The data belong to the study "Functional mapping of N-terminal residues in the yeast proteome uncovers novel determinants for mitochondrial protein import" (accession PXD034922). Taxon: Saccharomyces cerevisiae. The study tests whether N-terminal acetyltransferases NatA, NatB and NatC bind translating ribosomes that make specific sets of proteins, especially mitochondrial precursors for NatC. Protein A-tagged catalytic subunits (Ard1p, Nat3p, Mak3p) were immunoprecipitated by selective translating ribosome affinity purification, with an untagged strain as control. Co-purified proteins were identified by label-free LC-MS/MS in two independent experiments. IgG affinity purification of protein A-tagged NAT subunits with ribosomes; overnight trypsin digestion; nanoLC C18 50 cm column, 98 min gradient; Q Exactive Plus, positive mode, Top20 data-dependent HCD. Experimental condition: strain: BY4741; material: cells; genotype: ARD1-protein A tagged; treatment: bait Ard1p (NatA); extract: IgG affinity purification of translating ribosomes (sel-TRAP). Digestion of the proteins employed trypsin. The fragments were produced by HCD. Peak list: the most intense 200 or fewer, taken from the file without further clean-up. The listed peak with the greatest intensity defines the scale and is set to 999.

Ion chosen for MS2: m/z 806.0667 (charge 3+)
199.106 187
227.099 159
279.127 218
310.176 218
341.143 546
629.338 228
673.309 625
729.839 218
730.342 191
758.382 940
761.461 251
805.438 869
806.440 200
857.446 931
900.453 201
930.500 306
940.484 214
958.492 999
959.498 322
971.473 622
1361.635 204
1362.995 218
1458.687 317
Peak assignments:
y2 +YK: 310.176
y5 +FTD: 673.309
y7 +NI: 900.453
y8 +A: 971.473
y11 +ENF: 1361.635
y12 +P: 1458.687
y12^2+: 729.839
b5: 629.338
b6 +E: 758.382
b7 +V: 857.446
b8 +T: 958.492
b8-H2O: 940.484
a8: 930.500
int. TP: 199.106
int. PEN: 341.143
y12^2+ 13C: 730.342
b8 13C: 959.498
Proposed sequence: DRFPIEVTPENFANIFTDYK - 90%
Modifications: none | Calculated mass: 2415.1747 Da | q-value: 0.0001 | Precursor neutral mass: 2415.178 Da